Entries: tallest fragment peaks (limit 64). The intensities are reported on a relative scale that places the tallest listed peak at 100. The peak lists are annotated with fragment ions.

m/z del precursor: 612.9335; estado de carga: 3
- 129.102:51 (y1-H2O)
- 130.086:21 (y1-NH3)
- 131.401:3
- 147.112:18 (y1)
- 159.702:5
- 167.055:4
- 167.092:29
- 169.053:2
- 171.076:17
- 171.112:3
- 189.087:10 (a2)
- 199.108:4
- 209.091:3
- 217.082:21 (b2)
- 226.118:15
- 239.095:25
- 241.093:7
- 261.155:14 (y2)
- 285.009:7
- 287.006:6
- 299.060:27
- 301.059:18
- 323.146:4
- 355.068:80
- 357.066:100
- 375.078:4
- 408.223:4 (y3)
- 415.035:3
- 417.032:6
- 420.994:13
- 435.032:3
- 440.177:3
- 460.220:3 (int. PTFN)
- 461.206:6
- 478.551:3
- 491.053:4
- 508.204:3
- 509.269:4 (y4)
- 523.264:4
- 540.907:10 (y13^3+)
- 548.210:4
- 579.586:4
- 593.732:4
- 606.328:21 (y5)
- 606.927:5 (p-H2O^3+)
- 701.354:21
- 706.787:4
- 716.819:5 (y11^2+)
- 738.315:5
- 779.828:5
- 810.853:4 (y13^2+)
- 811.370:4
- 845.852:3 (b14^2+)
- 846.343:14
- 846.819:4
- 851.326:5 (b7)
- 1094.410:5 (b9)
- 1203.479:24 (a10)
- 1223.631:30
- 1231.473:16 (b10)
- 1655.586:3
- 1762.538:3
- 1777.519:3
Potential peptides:
  TDTSH(+57.02)HDQDHPTFNK, probability 35%
  TDTSHH(+57.02)DQDHPTFNK, probability 35%
  TDTSHHD(+57.02)QDHPTFNK, probability 5%
The fragments leave the site open.
Observed mass: 1835.779 Da

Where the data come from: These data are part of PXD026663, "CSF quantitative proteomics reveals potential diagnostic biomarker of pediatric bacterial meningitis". The origin of the sample is Homo sapiens. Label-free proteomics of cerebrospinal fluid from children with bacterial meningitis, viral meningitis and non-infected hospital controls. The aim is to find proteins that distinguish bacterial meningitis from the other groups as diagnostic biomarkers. Experimental condition: material: cerebrospinal fluid. Peptides were generated by digestion with trypsin. The instrument was Q Exactive. Fragments with a clear isotope pattern were recalculated as singly charged ions.